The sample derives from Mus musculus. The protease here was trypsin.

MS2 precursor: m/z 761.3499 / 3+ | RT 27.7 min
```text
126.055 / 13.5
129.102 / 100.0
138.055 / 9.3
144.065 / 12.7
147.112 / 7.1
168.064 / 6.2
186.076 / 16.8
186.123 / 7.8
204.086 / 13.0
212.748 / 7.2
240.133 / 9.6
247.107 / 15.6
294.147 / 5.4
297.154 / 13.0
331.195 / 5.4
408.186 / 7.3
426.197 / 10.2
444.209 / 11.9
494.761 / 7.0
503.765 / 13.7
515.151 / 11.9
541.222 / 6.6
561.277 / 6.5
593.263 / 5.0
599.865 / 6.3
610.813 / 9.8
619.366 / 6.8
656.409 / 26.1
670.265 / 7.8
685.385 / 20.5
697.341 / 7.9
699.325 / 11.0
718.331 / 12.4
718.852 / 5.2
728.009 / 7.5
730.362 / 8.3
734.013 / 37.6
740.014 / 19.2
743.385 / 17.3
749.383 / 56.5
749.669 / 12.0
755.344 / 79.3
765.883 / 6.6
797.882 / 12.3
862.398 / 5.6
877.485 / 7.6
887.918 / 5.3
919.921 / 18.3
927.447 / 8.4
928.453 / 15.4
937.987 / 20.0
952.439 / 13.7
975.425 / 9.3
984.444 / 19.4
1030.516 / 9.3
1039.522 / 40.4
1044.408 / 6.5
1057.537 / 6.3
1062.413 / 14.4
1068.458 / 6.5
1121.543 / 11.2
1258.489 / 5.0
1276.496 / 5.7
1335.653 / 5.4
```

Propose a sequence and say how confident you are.
EGKEDEASTDVDEKPKETM[Oxidation]K
P(correct): 0.99

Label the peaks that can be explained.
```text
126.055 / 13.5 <?>
129.102 / 100.0 <y1-18>
138.055 / 9.3 <?>
144.065 / 12.7 <?>
147.112 / 7.1 <y1>
168.064 / 6.2 <?>
186.076 / 16.8 <?>
186.123 / 7.8 <?>
204.086 / 13.0 <?>
212.748 / 7.2 <?>
240.133 / 9.6 <?>
247.107 / 15.6 <?>
294.147 / 5.4 <y2>
297.154 / 13.0 <b3-18>
331.195 / 5.4 <y3-64>
408.186 / 7.3 <?>
426.197 / 10.2 <b4-18>
444.209 / 11.9 <b4>
494.761 / 7.0 <y8-18^2>
503.765 / 13.7 <y8^2>
515.151 / 11.9 <?>
541.222 / 6.6 <b5-18>
561.277 / 6.5 <y9^2>
593.263 / 5.0 <?>
599.865 / 6.3 <?>
610.813 / 9.8 <y10^2>
619.366 / 6.8 <?>
656.409 / 26.1 <?>
670.265 / 7.8 <b6-18>
685.385 / 20.5 <y6-64>
697.341 / 7.9 <?>
699.325 / 11.0 <y18^3>
718.331 / 12.4 <y19^3>
718.852 / 5.2 <y12^2>
728.009 / 7.5 <?>
730.362 / 8.3 <?>
734.013 / 37.6 <?>
740.014 / 19.2 <precursor-64^3>
743.385 / 17.3 <?>
749.383 / 56.5 <y6>
749.669 / 12.0 <?>
755.344 / 79.3 <precursor-18^3>
765.883 / 6.6 <y14-64^2>
797.882 / 12.3 <y14^2>
862.398 / 5.6 <y15^2>
877.485 / 7.6 <y7>
887.918 / 5.3 <y16-64^2>
919.921 / 18.3 <y16^2>
927.447 / 8.4 <?>
928.453 / 15.4 <?>
937.987 / 20.0 <?>
952.439 / 13.7 <y17-64^2>
975.425 / 9.3 <y17-18^2>
984.444 / 19.4 <y17^2>
1030.516 / 9.3 <?>
1039.522 / 40.4 <?>
1044.408 / 6.5 <b10-18>
1057.537 / 6.3 <?>
1062.413 / 14.4 <b10>
1068.458 / 6.5 <b19^2>
1121.543 / 11.2 <y9>
1258.489 / 5.0 <b12-18>
1276.496 / 5.7 <b12>
1335.653 / 5.4 <y11>
```